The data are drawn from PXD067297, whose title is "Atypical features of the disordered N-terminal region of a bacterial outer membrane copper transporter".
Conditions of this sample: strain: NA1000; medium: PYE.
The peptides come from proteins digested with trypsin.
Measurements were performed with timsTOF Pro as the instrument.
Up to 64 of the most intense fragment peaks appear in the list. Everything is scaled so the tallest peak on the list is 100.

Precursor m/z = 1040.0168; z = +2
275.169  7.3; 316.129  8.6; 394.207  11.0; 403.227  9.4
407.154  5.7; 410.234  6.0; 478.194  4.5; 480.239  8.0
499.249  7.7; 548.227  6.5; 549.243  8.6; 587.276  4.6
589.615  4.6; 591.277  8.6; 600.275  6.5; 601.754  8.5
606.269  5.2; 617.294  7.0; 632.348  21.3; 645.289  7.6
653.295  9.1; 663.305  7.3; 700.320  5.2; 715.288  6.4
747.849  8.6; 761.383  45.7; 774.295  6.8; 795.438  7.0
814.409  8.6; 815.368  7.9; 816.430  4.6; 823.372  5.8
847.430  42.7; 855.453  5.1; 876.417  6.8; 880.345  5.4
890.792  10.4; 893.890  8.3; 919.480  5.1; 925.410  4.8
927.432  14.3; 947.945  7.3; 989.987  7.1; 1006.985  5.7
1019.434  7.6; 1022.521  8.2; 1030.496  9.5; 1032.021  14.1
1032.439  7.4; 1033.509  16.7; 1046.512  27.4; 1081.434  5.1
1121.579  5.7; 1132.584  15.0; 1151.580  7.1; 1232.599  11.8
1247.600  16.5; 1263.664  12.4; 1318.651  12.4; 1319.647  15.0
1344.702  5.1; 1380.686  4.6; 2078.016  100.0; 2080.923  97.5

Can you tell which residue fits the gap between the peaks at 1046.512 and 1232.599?
Between the peaks lies a gap of 186.087, matching tryptophan (W), for which the residue mass is 186.079.

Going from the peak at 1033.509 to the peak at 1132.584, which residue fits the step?
Observed 99.075, residue mass 99.068, matched to valine (V).

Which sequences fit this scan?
{"LAYDQAVADVWPEFAQAGK": "99%"}

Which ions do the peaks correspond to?
y3+ 275.169, y4+ 403.227, y8+ 847.430, y9+ 1033.509, y10+ 1132.584, y11+ 1247.600, y12+ 1318.651, y17++ 947.945, b5+ 591.277, b7+ 761.383, b10+ 1046.512, b11+ 1232.599, b6-NH3+ 645.289, b8-H2O+ 814.409, int(YDQ) 407.154, int(AYDQ) 478.194, y12+ isotope 1319.647

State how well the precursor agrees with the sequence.
Using the theoretical m/z of 1040.0127, one obtains an error of +3.9 ppm.

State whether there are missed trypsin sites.
None.

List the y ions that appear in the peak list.
y3, y4, y8, y9, y10, y11, y12 and y17.

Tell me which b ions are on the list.
b5, b7, b10 and b11.